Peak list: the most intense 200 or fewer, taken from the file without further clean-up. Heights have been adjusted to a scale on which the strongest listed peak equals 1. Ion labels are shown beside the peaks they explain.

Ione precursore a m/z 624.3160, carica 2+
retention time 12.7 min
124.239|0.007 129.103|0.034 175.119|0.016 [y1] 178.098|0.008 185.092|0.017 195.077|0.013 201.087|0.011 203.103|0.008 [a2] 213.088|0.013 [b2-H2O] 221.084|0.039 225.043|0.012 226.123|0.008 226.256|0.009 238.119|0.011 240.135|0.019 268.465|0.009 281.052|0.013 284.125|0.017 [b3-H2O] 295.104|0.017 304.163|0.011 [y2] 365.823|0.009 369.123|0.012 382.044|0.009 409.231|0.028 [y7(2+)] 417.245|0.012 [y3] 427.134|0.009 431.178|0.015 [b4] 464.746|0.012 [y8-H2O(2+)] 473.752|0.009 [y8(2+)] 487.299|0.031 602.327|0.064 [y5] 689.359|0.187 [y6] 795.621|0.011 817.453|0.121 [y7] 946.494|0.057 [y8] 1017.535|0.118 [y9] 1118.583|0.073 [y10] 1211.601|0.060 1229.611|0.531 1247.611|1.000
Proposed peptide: ETAEKSGQIER
Est. probability: 99%
Molecular formula: C50H86N16O21
Calculated monoisotopic mass: 1246.6153 Da
Share of listed intensity explained: 29%
Bond coverage: 9 of 10
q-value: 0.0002
Neutral mass: 1246.617 Da
Stretches of unproven order: G7-Q8

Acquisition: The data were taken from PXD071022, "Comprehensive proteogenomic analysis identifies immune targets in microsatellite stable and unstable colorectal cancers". The sample was sourced from Homo sapiens. Frozen tumour tissue was homogenised and lysed in CHAPS. MHC I complexes were immunoprecipitated with W6/32, eluted with acid and peptides desalted on C18 stage tips. Runs used a nanoLC Aurora 25 cm C18 column with a 106 min gradient on an Orbitrap Ascend in DDA mode. Sample details: material: primary tumor tissue (colon); clinical group: colorectal adenocarcinoma; extract: HLA class I peptides (W6/32 immunoprecipitation). Proteolytic digestion was not part of the sample preparation. Which instrument? Orbitrap Ascend.